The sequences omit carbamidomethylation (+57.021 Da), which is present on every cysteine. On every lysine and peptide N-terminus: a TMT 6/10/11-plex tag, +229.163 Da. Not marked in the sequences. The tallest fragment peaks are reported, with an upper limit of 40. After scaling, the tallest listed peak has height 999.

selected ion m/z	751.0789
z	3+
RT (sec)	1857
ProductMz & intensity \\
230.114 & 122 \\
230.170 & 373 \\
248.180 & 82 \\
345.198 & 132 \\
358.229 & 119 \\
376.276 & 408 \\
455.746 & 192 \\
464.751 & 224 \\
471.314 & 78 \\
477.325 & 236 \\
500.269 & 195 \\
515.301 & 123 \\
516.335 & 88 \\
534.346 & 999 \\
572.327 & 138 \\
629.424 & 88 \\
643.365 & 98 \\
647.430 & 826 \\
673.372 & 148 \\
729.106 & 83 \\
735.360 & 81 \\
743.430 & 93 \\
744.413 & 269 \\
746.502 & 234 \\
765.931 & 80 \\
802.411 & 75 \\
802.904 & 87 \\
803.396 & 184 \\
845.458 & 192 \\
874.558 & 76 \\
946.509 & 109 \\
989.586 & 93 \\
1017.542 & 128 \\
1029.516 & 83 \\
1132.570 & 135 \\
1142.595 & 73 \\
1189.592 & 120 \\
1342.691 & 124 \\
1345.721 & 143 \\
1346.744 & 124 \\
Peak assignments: 230.11 is int TQ; 230.17 is whole tag; 345.20 is b1; 376.28 is y1; 477.33 is y2; 516.34 is y3-H2O; 534.35 is y3; 572.33 is b3; 629.42 is y4-H2O; 647.43 is y4; 673.37 is b4; 744.41 is b5; 746.50 is y5; 845.46 is b6; 874.56 is y6; 946.51 is b7; 1017.54 is b8; 1132.57 is b9; 1189.59 is b10
Assignment: N[+0.9840]QVTATTADGSTQVIGTK
Assignment confidence: 98%
Runners-up: none close
Modified residues: deamidation on N1; Precursor error: +1.8 ppm; Bond coverage: 15 of 17; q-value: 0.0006; Protein: Dihydrolipoyl dehydrogenase, mitochondrial (Dld, Q6P6R2); Location: 160-177; Observed mass: 2250.215 Da

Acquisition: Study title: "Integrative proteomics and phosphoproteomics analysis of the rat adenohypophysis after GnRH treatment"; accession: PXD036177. Sample source (organism): Rattus norvegicus. Sample details: material: adenohypophysis; multiplexed conditions: negative control and GnRH (gonadorelin) treated. Protein cleavage by trypsin. Run on Q Exactive HF, fragmented with HCD.